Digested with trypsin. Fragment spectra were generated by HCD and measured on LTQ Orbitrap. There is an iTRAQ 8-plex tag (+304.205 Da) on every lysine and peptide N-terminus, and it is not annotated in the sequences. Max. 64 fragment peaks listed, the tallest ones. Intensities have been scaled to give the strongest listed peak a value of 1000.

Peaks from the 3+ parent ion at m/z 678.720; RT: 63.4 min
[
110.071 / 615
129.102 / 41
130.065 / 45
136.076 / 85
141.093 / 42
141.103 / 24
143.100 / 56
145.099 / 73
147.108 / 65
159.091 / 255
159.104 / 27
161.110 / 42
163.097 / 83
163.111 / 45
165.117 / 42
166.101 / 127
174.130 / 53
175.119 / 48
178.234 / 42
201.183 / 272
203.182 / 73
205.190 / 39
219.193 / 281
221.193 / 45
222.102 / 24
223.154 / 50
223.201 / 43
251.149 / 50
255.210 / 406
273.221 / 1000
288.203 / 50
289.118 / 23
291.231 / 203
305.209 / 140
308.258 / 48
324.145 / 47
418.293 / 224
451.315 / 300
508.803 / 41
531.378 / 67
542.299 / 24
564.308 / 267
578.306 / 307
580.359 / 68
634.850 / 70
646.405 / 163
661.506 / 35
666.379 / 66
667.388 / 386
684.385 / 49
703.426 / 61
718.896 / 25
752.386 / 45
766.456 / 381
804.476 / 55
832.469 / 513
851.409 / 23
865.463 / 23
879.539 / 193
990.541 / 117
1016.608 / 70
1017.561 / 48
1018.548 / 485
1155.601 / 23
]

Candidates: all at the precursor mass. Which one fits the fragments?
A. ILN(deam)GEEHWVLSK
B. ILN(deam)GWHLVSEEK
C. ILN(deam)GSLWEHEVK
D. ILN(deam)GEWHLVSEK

Candidate D. Matching the b and y ions to the spectrum gives 8 for A, 8 for B, 7 for C and 18 for D.

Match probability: 0.99
Annotated peaks: 451.315 is y1, 580.359 is y2, 667.388 is y3, 766.456 is y4, 879.539 is y5, 1016.608 is y6, 508.803 is y6^2, 752.386 is y10^2, 418.293 is b1, 531.378 is b2, 646.405 is b3, 703.426 is b4, 832.469 is b5, 1018.548 is b6, 1155.601 is b7, 578.306 is b7^2, 634.850 is b8^2, 684.385 is b9^2, 718.896 is b10-H2O^2, 804.476 is a5, 223.154 is internal HL-CO, 251.149 is internal HL, 324.145 is internal WH, 110.071 is imm. H, 159.091 is imm. W, 305.209 is intact tag